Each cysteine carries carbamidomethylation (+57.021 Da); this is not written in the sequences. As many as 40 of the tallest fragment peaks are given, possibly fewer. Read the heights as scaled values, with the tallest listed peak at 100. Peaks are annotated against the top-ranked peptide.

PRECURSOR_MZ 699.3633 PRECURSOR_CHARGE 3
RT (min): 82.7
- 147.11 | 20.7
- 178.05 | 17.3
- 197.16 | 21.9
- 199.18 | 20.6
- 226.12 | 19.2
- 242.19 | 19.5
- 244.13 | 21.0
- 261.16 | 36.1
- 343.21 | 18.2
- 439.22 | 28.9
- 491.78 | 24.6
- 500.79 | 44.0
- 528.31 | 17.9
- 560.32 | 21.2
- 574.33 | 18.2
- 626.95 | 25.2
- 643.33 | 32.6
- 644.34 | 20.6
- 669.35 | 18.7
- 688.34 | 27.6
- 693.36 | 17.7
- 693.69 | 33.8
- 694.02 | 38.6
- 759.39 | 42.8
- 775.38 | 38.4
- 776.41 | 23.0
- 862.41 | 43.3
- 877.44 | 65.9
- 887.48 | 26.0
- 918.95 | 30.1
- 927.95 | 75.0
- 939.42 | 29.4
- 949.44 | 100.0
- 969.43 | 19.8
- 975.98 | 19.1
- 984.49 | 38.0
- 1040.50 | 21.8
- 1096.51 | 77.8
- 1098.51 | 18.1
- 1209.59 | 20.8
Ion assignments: 147.11 -> y1; 242.19 -> b2; 244.13 -> y2-NH3; 261.16 -> y2; 491.78 -> b9-H2O++; 500.79 -> b9++; 528.31 -> y5; 574.33 -> b10++; 669.35 -> y12++; 688.34 -> y6; 693.36 -> prec-H2O+++; 693.69 -> prec-H2O+++ isotope; 759.39 -> b7; 775.38 -> y7; 862.41 -> y8; 887.48 -> b8; 927.95 -> y17++; 949.44 -> y9; 975.98 -> y18-NH3++; 984.49 -> y18++; 1096.51 -> y10; 1209.59 -> y11
Proposed peptide: KIESSVDKLFSSSCGPINK (near certain)
Chemical formula: C90H150N24O31S; Mass error: +2.9 ppm; Intensity explained: 62%; Bonds covered: 12 of 18; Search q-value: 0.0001; From protein: Nucleolar protein 12 (NOP12, Q08208); Position in protein: 16-34; Species: Saccharomyces cerevisiae

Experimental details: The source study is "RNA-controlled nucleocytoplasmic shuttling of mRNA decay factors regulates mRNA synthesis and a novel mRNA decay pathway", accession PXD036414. Organism(s): Saccharomyces cerevisiae. Sample conditions: treatment: anti-FLAG pull-down (bait Xrn1-FLAG); extract: SDS-PAGE in-gel tryptic digest. Cleaved with trypsin. The measurements used Q Exactive as the mass spectrometer and HCD for fragmentation.